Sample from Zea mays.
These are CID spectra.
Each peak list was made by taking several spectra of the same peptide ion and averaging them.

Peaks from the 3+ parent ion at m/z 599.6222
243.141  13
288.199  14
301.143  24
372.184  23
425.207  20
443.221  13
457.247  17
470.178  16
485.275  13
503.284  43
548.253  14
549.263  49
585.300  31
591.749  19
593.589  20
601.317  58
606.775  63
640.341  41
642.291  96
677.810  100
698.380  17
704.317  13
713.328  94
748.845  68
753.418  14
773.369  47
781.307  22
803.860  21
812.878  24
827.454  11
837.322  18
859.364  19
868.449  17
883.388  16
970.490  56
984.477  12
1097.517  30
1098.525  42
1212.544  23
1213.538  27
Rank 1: ATGAAAAADGGDDLHNTLR (near certain, 99%)
Modifications: none
Explained intensity: 66%
Bond coverage: 12 of 18
Order taken from the database: A1-T2, G3-A4, G10-D12, N16-T17, L18-R19
Marked peaks:
  288.199 y2
  503.284 y4
  640.341 y5
  753.418 y6
  868.449 y7
  1097.517 y10
  549.263 y10²⁺
  1212.544 y11
  606.775 y11²⁺
  642.291 y12²⁺
  677.810 y13²⁺
  713.328 y14²⁺
  748.845 y15²⁺
  812.878 y17²⁺
  301.143 b4
  372.184 b5
  443.221 b6
  485.275 y4-H2O
  243.141 y4-H2O²⁺
  704.317 y14-H2O²⁺
  803.860 y17-H2O²⁺
  425.207 b6-H2O
  1213.538 y11 13C